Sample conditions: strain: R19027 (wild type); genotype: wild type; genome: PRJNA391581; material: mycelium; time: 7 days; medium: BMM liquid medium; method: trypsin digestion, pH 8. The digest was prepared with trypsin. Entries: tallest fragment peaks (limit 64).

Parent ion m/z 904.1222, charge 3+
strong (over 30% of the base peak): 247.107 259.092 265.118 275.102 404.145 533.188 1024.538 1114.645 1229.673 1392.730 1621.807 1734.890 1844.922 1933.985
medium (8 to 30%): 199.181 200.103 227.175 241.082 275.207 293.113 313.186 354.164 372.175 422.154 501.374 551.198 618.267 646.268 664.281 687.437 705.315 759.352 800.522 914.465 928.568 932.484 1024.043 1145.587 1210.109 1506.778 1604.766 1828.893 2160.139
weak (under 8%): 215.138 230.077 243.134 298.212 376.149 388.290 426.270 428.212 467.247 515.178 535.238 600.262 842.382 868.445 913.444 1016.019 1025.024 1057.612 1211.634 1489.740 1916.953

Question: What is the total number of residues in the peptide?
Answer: 23 amino acid residues.

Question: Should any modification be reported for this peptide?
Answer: Yes, the following: deamidation on N13.

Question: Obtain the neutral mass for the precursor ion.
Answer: 2709.345 Da, the result of (m/z minus 1.00728) times 3.

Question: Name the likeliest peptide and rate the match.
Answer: EYEEILAQIDNYN(+0.98)GEQLGELIKK
Confidence: secure

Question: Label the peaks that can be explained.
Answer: 275.207 (y2) | 388.290 (y3) | 501.374 (y4) | 687.437 (y6) | 800.522 (y7) | 1057.612 (y9) | 1114.645 (y10) | 1229.673 (y11) | 1392.730 (y12) | 1506.778 (y13) | 1621.807 (y14) | 1734.890 (y15) | 1933.985 (y17) | 1024.043 (y18(2+)) | 2160.139 (y19) | 293.113 (b2) | 422.154 (b3) | 551.198 (b4) | 664.281 (b5) | 1489.740 (y13-17) | 1604.766 (y14-17) | 1844.922 (y16-18) | 1916.953 (y17-17) | 275.102 (b2-18) | 404.145 (b3-18) | 533.188 (b4-18) | 646.268 (b5-18) | 759.352 (b6-18) | 265.118 (a2) | 199.181 (internal-IL-28) | 200.103 (internal-AQ) | 215.138 (internal-EI-28) | 227.175 (internal-IL) | 230.077 (internal-DN) | 241.082 (internal-EE-18) | 243.134 (internal-EI) | 259.092 (internal-EE) | 298.212 (internal-ILA) | 313.186 (internal-LAQ) | 354.164 (internal-EEI-18) | 372.175 (internal-EEI) | 426.270 (internal-ILAQ) | 428.212 (internal-AQID) | 535.238 (internal-YEEI)

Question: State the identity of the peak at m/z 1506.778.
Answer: The peak at m/z 1506.778 belongs to y13, i.e. the last 13 residues (NYNGEQLGELIKK), charge 1+.

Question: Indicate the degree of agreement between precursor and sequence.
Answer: Theoretical m/z = 904.1201, thus error = +2.3 ppm.

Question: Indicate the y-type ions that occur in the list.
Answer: y2, y3, y4, y6, y7, y9, y10, y11, y12, y13, y14, y15, y17, y18 and y19.